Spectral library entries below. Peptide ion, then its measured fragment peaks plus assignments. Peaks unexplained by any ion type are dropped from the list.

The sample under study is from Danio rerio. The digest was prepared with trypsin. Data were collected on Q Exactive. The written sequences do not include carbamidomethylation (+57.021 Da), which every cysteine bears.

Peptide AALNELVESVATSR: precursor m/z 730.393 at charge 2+
mz=102.055; i=15; ann=immonium E
mz=115.087; i=18; ann=a2
mz=143.082; i=11; ann=b2
mz=158.092; i=10; ann=y1-NH3
mz=175.119; i=34; ann=y1
mz=339.166; i=9; ann=internal LNE-H2O
mz=357.177; i=27; ann=internal LNE
mz=363.198; i=11; ann=y3
mz=434.237; i=19; ann=y4
mz=482.222; i=21; ann=b5-NH3
mz=499.251; i=16; ann=b5
mz=620.335; i=37; ann=y6
mz=749.377; i=87; ann=y7
mz=848.445; i=100; ann=y8
mz=961.528; i=64; ann=y9
mz=1090.566; i=32; ann=y10
mz=1204.619; i=32; ann=y11
ID confidence: secure, 99%

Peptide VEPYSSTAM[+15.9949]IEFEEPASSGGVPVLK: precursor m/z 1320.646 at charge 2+
mz=197.128; i=13; ann=internal VP
mz=201.122; i=4; ann=a2
mz=229.118; i=9; ann=b2
mz=233.128; i=16; ann=internal PY-CO
mz=260.196; i=22; ann=y2
mz=261.123; i=13; ann=internal PY
mz=310.213; i=11; ann=internal PVL
mz=330.143; i=6; ann=internal PYS-H2O
mz=348.155; i=19; ann=internal PYS
mz=356.145; i=5; ann=internal EEP
mz=456.317; i=100; ann=y4
mz=607.271; i=7; ann=internal PYSSTA
mz=612.405; i=5; ann=y6
mz=669.425; i=13; ann=y7
mz=756.466; i=9; ann=y8
mz=817.370; i=5; ann=b8-H2O
mz=835.387; i=7; ann=b8
mz=843.493; i=11; ann=y9
mz=964.410; i=5; ann=b9-H2O
mz=982.418; i=10; ann=b9
mz=1011.582; i=65; ann=y11
mz=1095.503; i=6; ann=b10
mz=1122.612; i=5; ann=y12-H2O
mz=1140.624; i=22; ann=y12
mz=1206.576; i=10; ann=y23²⁺
mz=1224.546; i=4; ann=b11
mz=1269.663; i=17; ann=y13
mz=1416.737; i=24; ann=y14
mz=1527.763; i=5; ann=y15-H2O
mz=1545.779; i=34; ann=y15
mz=1658.856; i=15; ann=y16
mz=1741.906; i=8; ann=y17-CH4SO
mz=1805.906; i=8; ann=y17
mz=1876.920; i=6; ann=y18
ID confidence: secure, 99%

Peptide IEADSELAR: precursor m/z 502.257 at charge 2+
mz=84.045; i=5; ann=immonium E-H2O
mz=86.097; i=100; ann=immonium L/I
mz=88.040; i=3; ann=immonium D
mz=102.055; i=7; ann=immonium E
mz=158.092; i=2; ann=y1-NH3
mz=173.092; i=4; ann=internal EA-CO
mz=175.119; i=13; ann=y1
mz=201.086; i=3; ann=internal EA
mz=215.139; i=38; ann=a2
mz=243.133; i=27; ann=b2
mz=246.156; i=2; ann=y2
mz=359.239; i=6; ann=y3
mz=488.284; i=2; ann=y4
mz=575.314; i=17; ann=y5
mz=690.340; i=9; ann=y6
mz=743.368; i=2; ann=y7-H2O
mz=761.378; i=34; ann=y7
mz=872.411; i=3; ann=y8-H2O
mz=890.420; i=13; ann=y8
ID confidence: secure, 99%

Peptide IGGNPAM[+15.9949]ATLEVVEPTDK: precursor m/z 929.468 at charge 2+
mz=129.102; i=30; ann=y1-H2O
mz=147.113; i=22; ann=y1
mz=171.112; i=14; ann=b2
mz=229.093; i=20; ann=internal GGN
mz=262.139; i=12; ann=y2
mz=269.123; i=21; ann=internal GNP
mz=316.132; i=22; ann=internal PAM[+15.9949]
mz=342.174; i=24; ann=b4
mz=422.201; i=15; ann=b5-NH3
mz=460.239; i=100; ann=y4
mz=493.234; i=18; ann=b6-NH3
mz=557.290; i=34; ann=y10-NH3²⁺
mz=571.271; i=18; ann=y5-H2O
mz=589.280; i=23; ann=y5
mz=688.349; i=21; ann=y6
mz=726.879; i=11; ann=y14-CH4SO²⁺
mz=758.876; i=19; ann=y14²⁺
mz=787.419; i=19; ann=y7
mz=916.464; i=25; ann=y8
mz=1029.542; i=28; ann=y9
mz=1130.588; i=30; ann=y10
mz=1201.627; i=33; ann=y11
mz=1284.658; i=17; ann=y12-CH4SO
mz=1348.666; i=18; ann=y12
mz=1452.757; i=12; ann=y14-CH4SO
mz=1516.749; i=20; ann=y14
ID confidence: secure, 99%

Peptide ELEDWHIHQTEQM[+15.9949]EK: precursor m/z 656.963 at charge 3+
mz=147.113; i=38; ann=y1
mz=159.092; i=28; ann=immonium W
mz=215.139; i=100; ann=a2
mz=225.123; i=22; ann=b2-H2O
mz=243.133; i=14; ann=b2
mz=258.145; i=18; ann=y2-H2O
mz=276.157; i=10; ann=y2
mz=423.190; i=13; ann=y3
mz=439.171; i=17; ann=internal DWH
mz=523.733; i=14; ann=y8²⁺
mz=552.257; i=11; ann=internal DWHI
mz=568.211; i=18; ann=internal EDWH
mz=616.801; i=15; ann=y10-CH4SO²⁺
mz=617.306; i=15; ann=y10-CH4SO²⁺ isotope
mz=648.800; i=25; ann=y10²⁺
mz=709.843; i=13; ann=y11-CH4SO²⁺
mz=717.339; i=18; ann=y6-CH4SO
mz=741.844; i=15; ann=y11²⁺
mz=781.336; i=24; ann=y6
mz=792.327; i=14; ann=b6-H2O
mz=845.398; i=12; ann=y7-CH4SO
mz=905.417; i=17; ann=b7-H2O
mz=909.402; i=11; ann=y7
mz=923.423; i=68; ann=b7
mz=982.454; i=34; ann=y8-CH4SO
mz=1046.456; i=28; ann=y8
ID confidence: secure, 99%